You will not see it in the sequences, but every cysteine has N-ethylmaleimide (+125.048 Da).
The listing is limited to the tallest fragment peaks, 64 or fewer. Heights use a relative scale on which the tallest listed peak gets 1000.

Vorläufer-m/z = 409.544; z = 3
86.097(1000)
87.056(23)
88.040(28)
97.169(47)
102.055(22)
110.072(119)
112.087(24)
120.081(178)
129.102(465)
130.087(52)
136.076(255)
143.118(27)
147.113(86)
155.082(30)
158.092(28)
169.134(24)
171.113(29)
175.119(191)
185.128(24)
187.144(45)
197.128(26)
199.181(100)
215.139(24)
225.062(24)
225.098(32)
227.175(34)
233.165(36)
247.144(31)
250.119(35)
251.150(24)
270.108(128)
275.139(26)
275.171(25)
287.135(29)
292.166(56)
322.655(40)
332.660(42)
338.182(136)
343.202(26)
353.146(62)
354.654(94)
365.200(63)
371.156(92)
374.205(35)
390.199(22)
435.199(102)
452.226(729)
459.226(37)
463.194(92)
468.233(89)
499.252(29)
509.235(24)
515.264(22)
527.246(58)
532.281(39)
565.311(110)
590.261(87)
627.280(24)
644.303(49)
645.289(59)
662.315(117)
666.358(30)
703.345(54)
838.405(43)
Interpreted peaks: imm. L/I = 86.097, imm. N = 87.056, imm. D = 88.040, imm. R-NH3 = 112.087, imm. Y = 136.076, int PG = 155.082, y1-NH3 = 158.092, y1 = 175.119, int TI-CO = 187.144, int TI-H2O = 197.128, int TI = 215.139, int PGD = 270.108, b2-NH3 = 275.139, b2 = 292.166, b6-H2O++ = 322.655, y2 = 338.182, int PGDT = 371.156, y3-NH3 = 435.199, y3 = 452.226, y8-H2O++ = 459.226, y8++ = 468.233, y9++ = 532.281, y4 = 565.311, b6-H2O = 644.303, b6-NH3 = 645.289, b6 = 662.315, y5 = 666.358, y7 = 838.405
Suggested sequence: YKPGDTINYR
Confidence: secure
Mods: none
Elemental formula: C55H83N15O17
Calculated monoisotopic mass: 1225.6091 Da
Bond coverage: 8 of 9
Stretches of unproven order: G4-D5

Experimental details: Taxonomy: Drosophila melanogaster. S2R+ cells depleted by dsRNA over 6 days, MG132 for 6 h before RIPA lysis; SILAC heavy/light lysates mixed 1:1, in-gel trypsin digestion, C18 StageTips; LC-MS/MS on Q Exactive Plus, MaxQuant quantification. enzyme=trypsin. Tandem mass spectra were obtained on Q Exactive Plus by means of HCD fragmentation.